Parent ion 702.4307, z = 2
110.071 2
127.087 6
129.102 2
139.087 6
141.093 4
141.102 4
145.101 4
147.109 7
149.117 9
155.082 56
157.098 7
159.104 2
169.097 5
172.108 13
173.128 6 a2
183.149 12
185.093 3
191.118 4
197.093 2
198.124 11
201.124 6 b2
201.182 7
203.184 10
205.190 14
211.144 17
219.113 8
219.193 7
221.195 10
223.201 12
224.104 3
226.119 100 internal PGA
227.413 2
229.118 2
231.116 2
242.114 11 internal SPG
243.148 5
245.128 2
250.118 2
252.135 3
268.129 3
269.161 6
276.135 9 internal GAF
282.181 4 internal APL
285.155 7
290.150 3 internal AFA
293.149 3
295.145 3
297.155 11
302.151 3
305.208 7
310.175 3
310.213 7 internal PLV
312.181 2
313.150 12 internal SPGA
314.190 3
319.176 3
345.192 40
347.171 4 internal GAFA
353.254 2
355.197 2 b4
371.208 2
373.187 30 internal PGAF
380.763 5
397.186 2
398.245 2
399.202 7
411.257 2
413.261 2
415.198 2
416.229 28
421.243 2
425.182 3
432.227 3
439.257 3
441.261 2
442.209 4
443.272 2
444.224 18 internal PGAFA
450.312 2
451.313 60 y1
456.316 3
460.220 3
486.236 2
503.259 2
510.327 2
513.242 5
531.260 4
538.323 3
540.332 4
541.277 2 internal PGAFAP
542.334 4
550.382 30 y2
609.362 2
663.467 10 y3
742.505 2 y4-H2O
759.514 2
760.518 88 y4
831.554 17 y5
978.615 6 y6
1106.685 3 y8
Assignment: ISPGAFAPLVK[+304.2054], 0.99
Calculated monoisotopic mass: 1402.8491 Da; Precursor mass error: -1.6 ppm; Matched intensity: 48%; Bond coverage: 9 of 10; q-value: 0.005; Observed mass: 1402.847 Da; Order taken from the database: I1-S2

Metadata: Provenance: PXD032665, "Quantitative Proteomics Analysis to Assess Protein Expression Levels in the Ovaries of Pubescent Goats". The analysed material came from Capra hircus. The digest was prepared with trypsin. Recorded on Q Exactive HF.